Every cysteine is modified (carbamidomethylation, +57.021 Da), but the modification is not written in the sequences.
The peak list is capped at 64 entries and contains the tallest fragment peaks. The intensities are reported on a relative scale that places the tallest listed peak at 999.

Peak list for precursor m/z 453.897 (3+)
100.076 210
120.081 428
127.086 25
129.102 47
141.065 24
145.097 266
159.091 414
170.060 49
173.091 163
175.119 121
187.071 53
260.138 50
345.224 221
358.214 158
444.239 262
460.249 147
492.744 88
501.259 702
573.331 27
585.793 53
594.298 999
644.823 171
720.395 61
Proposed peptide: ATWNGDRVDVAR, 0.99
Modified residues: none
Monoisotopic mass: 1358.6691 Da
Share of listed intensity explained: 78%
Cleavages seen: 8 of 11
Protein's organism: Pseudomonas putida
Precursor neutral mass: 1358.669 Da
Peaks accounted for: {"175.119": "y1", "345.224": "y3", "460.249": "y4", "358.214": "y6^2", "444.239": "y8^2", "501.259": "y9^2", "594.298": "y10^2", "644.823": "y11^2", "173.091": "b2", "492.744": "y9-NH3^2", "145.097": "a2", "159.091": "imm W"}

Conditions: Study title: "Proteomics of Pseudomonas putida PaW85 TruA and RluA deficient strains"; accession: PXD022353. Origin (species): Pseudomonas putida KT2440. Experimental condition: strain: PaW85 (KT2440 isogenic); material: whole cells; genotype: wild type; medium: M9 glucose + casamino acids; time: mid-log phase. The sample was digested using trypsin. MS instrument: LTQ Orbitrap XL.